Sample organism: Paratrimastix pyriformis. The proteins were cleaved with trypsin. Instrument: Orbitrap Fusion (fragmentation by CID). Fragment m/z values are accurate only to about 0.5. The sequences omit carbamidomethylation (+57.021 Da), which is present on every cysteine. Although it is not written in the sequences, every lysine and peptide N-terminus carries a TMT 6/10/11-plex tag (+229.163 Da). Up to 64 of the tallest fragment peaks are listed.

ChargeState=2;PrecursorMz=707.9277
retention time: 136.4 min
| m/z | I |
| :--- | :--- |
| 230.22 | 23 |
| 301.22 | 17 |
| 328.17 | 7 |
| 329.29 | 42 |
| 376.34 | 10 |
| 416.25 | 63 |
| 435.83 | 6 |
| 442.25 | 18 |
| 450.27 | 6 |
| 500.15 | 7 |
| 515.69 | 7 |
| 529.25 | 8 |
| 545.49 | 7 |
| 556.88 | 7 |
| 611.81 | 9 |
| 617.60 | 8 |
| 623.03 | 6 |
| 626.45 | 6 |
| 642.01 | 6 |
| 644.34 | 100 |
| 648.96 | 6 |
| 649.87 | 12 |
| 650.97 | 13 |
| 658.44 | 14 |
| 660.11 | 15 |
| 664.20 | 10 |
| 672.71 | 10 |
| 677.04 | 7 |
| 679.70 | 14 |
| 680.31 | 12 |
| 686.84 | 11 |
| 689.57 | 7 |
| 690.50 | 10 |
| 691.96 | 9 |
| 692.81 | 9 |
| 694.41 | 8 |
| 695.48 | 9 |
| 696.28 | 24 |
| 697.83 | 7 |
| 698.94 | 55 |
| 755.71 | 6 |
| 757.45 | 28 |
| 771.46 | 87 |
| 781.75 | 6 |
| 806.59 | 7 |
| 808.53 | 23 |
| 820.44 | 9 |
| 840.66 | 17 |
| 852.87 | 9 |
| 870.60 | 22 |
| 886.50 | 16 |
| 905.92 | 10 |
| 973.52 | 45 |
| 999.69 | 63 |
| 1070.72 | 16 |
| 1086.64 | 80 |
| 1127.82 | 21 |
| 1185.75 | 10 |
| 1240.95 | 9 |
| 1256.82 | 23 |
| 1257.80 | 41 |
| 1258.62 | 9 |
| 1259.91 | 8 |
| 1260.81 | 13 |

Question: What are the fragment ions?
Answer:
* 301.22 = a1
* 328.17 = y3-NH3
* 329.29 = b1
* 416.25 = y4
* 442.25 = b2
* 529.25 = b3
* 545.49 = y5
* 626.45 = b4-H2O
* 644.34 = b4
* 658.44 = y6
* 698.94 = parent-H2O^2+
* 757.45 = b5
* 771.46 = y7
* 870.60 = b6
* 886.50 = y8
* 973.52 = y9
* 999.69 = b7
* 1070.72 = b8
* 1086.64 = y10

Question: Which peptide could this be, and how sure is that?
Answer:
#1 VISDLLEAGIR - 99%

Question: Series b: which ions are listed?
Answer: b1, b2, b3, b4, b5, b6, b7 and b8.